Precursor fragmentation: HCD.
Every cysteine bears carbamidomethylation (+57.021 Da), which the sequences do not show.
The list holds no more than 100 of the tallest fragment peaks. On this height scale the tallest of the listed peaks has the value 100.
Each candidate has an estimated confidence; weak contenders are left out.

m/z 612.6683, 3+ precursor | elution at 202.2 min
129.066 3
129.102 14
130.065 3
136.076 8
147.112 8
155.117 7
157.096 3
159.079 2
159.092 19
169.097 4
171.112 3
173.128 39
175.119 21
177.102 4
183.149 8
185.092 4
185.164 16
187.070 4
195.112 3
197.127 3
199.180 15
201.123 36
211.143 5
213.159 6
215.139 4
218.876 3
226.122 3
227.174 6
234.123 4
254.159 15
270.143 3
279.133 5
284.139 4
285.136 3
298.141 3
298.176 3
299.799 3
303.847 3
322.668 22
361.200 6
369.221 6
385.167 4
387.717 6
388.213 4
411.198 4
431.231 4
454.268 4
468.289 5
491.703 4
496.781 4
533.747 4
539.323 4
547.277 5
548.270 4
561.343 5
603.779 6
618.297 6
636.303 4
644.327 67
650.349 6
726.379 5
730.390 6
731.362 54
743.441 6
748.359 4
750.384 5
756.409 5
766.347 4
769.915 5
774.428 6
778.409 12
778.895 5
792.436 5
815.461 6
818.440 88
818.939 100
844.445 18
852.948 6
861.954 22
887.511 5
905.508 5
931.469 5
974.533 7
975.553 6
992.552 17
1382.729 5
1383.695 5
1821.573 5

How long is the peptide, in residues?
Number of residues: 16.

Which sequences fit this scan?
#1 LSPRPPLGSSLSPWWR, 99%

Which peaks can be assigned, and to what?
y1 175.119; y2 361.200; y3 547.277; y4 644.327; y4++ 322.668; y5 731.362; y6 844.445; y7 931.469; y12 1382.729; y13++ 769.915; y14++ 818.440; y15++ 861.954; b2 201.123; b3 298.176; b9 905.508; b10 992.552; b10++ 496.781; y15-H2O++ 852.948; b9-H2O 887.511; b10-H2O 974.533; a2 173.128; internal SP-CO 157.096; internal LG 171.112; internal PL-CO 183.149; internal SP 185.092; internal PP 195.112; internal PL 211.143; internal PR 254.159; internal PW 284.139; imm W 159.092; y14++ isotope 818.939